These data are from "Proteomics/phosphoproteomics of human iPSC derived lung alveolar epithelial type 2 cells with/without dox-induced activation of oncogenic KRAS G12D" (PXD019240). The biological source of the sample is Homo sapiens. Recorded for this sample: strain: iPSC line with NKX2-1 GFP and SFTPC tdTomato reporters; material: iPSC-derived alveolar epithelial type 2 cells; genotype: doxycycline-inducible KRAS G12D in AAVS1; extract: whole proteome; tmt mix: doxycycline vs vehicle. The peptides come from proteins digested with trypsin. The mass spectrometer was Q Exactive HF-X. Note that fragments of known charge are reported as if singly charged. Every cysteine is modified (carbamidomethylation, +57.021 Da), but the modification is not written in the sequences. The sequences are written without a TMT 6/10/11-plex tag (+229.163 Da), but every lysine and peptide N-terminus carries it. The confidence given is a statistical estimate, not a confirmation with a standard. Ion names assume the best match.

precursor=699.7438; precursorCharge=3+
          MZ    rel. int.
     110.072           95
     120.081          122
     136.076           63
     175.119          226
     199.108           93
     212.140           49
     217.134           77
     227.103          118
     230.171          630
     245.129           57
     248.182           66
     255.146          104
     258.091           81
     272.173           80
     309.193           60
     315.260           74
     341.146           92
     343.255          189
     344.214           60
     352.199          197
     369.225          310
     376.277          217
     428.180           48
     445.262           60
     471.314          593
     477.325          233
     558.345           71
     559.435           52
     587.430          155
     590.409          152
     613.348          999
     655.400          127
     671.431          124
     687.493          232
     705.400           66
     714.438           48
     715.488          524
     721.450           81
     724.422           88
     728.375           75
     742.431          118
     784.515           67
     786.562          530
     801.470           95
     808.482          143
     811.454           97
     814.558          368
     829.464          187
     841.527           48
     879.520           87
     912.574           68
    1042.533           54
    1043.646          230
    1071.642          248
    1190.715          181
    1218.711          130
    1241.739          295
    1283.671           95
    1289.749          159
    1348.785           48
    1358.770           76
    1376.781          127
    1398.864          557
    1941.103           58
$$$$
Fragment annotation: 376.277 y(1); 477.325 y(2); 590.409 y(3); 721.450 y(4); 808.482 y(5); 879.520 y(6); 1283.671 y(9); 587.430 b(1); 715.488 b(2); 814.558 b(3); 1071.642 b(5); 1218.711 b(6); 1289.749 b(7); 1376.781 b(8); 1358.770 b(8)-H2O; 559.435 a(1); 687.493 a(2); 786.562 a(3); 1043.646 a(5); 1190.715 a(6); 1348.785 a(8); 120.081 imm F; 230.171 whole tag
Sequences that fit:
1. KQVPCFASMLTK 99%
Elemental formula: C86[13C]12H164N19[15N]3O23S2; Theoretical neutral mass: 2096.2095 Da; Precursor mass error: +0.0 ppm; Bonds covered: 10 of 11; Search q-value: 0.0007; Taxon: Homo sapiens; Order not shown by the fragments: P4-C5